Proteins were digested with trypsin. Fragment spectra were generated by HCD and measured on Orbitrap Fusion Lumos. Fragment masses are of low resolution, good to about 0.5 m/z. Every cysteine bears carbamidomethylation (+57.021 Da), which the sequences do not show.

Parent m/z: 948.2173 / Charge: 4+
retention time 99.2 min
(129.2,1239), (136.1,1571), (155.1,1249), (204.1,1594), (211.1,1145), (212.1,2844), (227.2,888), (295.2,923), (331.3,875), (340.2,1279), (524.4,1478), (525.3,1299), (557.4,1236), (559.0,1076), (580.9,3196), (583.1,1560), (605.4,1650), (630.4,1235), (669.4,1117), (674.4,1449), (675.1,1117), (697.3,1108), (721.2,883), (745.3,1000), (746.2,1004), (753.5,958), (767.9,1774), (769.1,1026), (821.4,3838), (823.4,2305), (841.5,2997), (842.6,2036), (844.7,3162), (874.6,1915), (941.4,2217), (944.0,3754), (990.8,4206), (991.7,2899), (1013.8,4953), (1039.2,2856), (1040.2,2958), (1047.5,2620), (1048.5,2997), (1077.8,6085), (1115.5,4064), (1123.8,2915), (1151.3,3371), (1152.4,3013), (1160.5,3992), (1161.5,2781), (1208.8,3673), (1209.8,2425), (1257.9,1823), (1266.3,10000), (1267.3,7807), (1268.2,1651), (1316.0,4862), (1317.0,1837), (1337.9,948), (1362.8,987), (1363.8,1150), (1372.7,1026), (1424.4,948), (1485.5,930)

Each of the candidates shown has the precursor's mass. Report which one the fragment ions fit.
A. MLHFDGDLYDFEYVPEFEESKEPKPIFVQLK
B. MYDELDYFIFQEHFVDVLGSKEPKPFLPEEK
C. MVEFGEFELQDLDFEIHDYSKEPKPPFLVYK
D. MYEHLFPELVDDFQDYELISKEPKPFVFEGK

MYEHLFPELVDDFQDYELISKEPKPFVFEGK, choice D.

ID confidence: secure, 99%
Peak annotations:
ion	m/z
y2	204.1
y7	823.4
y9	1048.5
y13²⁺	753.5
y15²⁺	874.6
y17²⁺	1013.8
y18²⁺	1077.8
y19²⁺	1151.3
y19³⁺	767.9
y20²⁺	1208.8
y21²⁺	1266.3
y21³⁺	844.7
y22²⁺	1316.0
y23²⁺	1372.7
y25²⁺	1485.5
y25³⁺	990.8
b2	295.2
b5	674.4
b6	821.4
b8	1047.5
b8²⁺	524.4
b9	1160.5
b9²⁺	580.9
b10²⁺	630.4
b12²⁺	745.3
y1-H2O	129.2
b22-H2O²⁺	1362.8
prec-H2O⁴⁺	944.0
Imm-Y	136.1
b9+i	1161.5